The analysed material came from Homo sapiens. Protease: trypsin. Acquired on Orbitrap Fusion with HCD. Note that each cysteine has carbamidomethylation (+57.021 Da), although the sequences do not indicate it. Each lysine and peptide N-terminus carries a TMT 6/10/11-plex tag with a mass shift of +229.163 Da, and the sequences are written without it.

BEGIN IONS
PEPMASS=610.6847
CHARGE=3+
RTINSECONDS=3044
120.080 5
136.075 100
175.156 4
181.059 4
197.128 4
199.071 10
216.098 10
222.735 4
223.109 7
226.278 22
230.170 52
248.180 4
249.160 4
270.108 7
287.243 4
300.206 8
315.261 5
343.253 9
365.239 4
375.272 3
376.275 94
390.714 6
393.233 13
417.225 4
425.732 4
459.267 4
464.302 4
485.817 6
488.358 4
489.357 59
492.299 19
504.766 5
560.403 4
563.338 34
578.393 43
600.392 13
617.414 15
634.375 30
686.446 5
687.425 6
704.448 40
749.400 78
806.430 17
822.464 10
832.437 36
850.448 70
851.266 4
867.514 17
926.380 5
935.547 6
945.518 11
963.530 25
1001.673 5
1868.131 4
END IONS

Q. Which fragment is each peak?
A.
| m/z | ion |
|---|---|
| 136.075 | immonium Y |
| 216.098 | internal-SQ |
| 230.170 | cleaved tag |
| 365.239 | a1 |
| 376.275 | y1 |
| 393.233 | b1 |
| 464.302 | a2 |
| 489.357 | y2 |
| 492.299 | b2 |
| 563.338 | b3 |
| 600.392 | y3-NH3 |
| 617.414 | y3 |
| 634.375 | b4 |
| 686.446 | y4-H2O |
| 687.425 | y4-NH3 |
| 704.448 | y4 |
| 749.400 | b5 |
| 832.437 | b6-H2O |
| 850.448 | b6 |
| 867.514 | y5 |
| 945.518 | b7-H2O |
| 963.530 | b7 |

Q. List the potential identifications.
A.
- YVAADTLYSQIK, confident

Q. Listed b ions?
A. b1, b2, b3, b4, b5, b6 and b7.

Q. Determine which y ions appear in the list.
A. y1, y2, y3, y4 and y5.

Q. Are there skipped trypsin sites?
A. No.

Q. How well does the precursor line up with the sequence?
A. Theoretical m/z 610.6853; mass error -1.0 ppm.